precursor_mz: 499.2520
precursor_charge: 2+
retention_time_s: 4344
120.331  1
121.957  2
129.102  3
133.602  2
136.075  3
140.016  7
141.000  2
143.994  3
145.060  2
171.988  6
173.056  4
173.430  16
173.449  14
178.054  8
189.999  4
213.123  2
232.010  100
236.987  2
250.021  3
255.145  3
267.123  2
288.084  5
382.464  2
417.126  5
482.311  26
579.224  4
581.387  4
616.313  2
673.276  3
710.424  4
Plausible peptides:
#1 DGDEVPLPR (prob. 99%)
Error: +1.8 ppm
Share of listed intensity explained: 22%
Backbone bonds with an ion: 4 of 8
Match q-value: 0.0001
Order not shown by the fragments: D1-G2, P6-R9
Ions assigned: 145.060 -> a2; 173.056 -> b2; 255.145 -> y2-NH3; 288.084 -> b3; 417.126 -> b4; 482.311 -> y4; 581.387 -> y5; 710.424 -> y6

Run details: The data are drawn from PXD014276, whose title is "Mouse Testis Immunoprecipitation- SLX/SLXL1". The sample was obtained from Mus musculus. Conditions of this sample: material: testis lysate; treatment: SLX/SLXL1 antibody immunoprecipitation. Peptides were produced with trypsin as the protease. Fragmentation used: HCD.